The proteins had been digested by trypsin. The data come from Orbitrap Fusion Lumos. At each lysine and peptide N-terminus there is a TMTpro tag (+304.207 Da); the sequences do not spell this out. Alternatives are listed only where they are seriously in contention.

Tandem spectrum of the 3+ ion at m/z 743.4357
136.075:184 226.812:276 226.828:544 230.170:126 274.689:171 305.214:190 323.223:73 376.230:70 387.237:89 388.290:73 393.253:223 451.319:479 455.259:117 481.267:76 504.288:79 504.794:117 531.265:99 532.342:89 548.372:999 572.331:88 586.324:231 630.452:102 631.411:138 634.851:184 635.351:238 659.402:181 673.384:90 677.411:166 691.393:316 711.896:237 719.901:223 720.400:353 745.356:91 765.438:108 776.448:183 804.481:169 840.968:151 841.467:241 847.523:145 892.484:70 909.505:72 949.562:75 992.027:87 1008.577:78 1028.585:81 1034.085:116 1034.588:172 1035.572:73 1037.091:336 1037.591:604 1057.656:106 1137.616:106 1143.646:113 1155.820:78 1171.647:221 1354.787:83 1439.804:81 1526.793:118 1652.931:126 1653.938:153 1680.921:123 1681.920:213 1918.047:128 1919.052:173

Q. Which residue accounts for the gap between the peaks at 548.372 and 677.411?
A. That is a gap of 129.039, so it matches glutamate (E) (residue mass 129.043).

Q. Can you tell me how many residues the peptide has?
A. 14 amino acid residues.

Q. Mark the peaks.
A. imm(Y) (136.075), y2²⁺ (274.689), whole tag (305.214), y4-NH3²⁺ (387.237), y1 (451.319), b5²⁺ (455.259), b6²⁺ (504.794), y2 (548.372), b7²⁺ (586.324), b8²⁺ (634.851), b8²⁺ iso1 (635.351), y3-H2O (659.402), y3 (677.411), b9²⁺ (691.393), b10²⁺ (719.901), b10²⁺ iso1 (720.400), b11²⁺ (776.448), b12²⁺ (840.968), b12²⁺ iso1 (841.467), y5 (847.523), b5-NH3 (892.484), b5 (909.505), b6 (1008.577), y7 (1057.656), a7 (1143.646), b7 (1171.647), a12 (1652.931), a12 iso1 (1653.938), b12 (1680.921), b12 iso1 (1681.920)

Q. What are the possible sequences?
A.
  AFRTEVYPIGIEPK, probability 99%